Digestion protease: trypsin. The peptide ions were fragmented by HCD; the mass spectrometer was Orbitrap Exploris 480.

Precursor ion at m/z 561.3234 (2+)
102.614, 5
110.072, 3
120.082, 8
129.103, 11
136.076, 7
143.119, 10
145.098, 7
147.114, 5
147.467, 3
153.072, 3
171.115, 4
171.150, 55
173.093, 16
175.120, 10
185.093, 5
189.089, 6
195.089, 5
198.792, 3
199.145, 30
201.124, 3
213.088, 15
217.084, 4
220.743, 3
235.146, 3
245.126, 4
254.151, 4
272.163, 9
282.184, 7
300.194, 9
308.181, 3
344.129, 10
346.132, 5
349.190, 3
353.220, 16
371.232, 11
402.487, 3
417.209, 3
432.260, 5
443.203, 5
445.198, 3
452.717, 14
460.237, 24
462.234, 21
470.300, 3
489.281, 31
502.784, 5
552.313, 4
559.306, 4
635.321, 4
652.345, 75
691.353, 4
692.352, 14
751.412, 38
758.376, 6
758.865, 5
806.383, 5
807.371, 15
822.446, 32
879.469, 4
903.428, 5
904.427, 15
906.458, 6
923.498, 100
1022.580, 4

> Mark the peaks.
imm Y 136.076; int AV-CO 143.119; int TA-CO 145.098; int AV 171.115; a2 171.150; int TA 173.093; y1 175.120; b2 199.145; int VT 201.124; y2-NH3 245.126; int VTA-H2O 254.151; int VTA 272.163; b3-H2O 282.184; b3 300.194; b4-H2O 353.220; b4 371.232; y4 432.260; b5 470.300; y5 489.281; y10-H2O(2+) 502.784; precursor-H2O(2+) 552.313; y6-NH3 635.321; y6 652.345; y7 751.412; y8 822.446; y9 923.498

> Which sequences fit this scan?
VVTAVYGGLSR
Certainty: 99%

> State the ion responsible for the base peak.
Identity of m/z 923.498: y9 - the last 9 residues (TAVYGGLSR), charge 1+.